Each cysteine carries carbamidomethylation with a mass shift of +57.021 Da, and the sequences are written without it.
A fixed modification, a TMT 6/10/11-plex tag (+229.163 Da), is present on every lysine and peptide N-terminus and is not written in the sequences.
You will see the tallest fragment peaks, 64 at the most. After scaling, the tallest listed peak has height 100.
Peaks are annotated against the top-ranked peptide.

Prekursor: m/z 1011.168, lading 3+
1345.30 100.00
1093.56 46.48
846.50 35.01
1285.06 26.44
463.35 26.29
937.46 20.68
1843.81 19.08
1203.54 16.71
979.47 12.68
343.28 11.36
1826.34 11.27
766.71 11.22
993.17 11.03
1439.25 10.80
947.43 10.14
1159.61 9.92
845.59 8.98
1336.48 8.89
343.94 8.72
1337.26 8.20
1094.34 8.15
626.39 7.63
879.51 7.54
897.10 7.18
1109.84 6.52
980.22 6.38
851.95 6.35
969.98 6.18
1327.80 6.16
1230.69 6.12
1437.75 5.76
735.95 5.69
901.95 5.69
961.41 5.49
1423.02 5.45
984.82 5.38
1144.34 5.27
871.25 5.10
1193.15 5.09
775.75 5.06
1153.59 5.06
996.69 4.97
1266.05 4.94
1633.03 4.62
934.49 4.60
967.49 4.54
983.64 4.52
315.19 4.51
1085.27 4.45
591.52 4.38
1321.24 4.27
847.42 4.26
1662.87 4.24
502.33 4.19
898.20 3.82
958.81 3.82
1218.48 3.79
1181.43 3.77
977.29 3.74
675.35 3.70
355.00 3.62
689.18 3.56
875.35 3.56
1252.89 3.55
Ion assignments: y(25)²⁺ (1345.30) | b(20)²⁺ (1093.56) | y(6) (846.50) | b(24)²⁺ (1285.06) | y(2) (463.35) | y(22)²⁺ (1203.54) | b(1) (343.28) | b(14)-H2O²⁺ (766.71) | y(25)-H2O²⁺ or y(25)-NH3²⁺ (1336.48) | b(4) (626.39) | y(20)²⁺ (1109.84) | y(17)²⁺ (980.22) | y(7) (983.64) | a(1) (315.19) | y(9)²⁺ (591.52) | y(6) M+1 (847.42) | b(15)-H2O (1662.87) | y(9) (1181.43) | y(4) (675.35)
Possible sequences:
#1 IPSVTSGTTSSSNTMVAPTDGNPDSK with a sodium ion in place of a proton (+21.982 Da) (unlocalised), 0.40

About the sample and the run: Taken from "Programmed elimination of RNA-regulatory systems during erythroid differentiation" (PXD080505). Organisms in this study: Homo sapiens and Mus musculus. Sample details: material: sorted blood reticulocytes; method: TMT multiplexed, SPS-MS3 with FAIMS; fraction: BPRP fraction 06. The proteins underwent trypsin digestion. For these spectra the fragmentation method was CID. Low-resolution MS/MS; allow 0.5 m/z on fragment masses.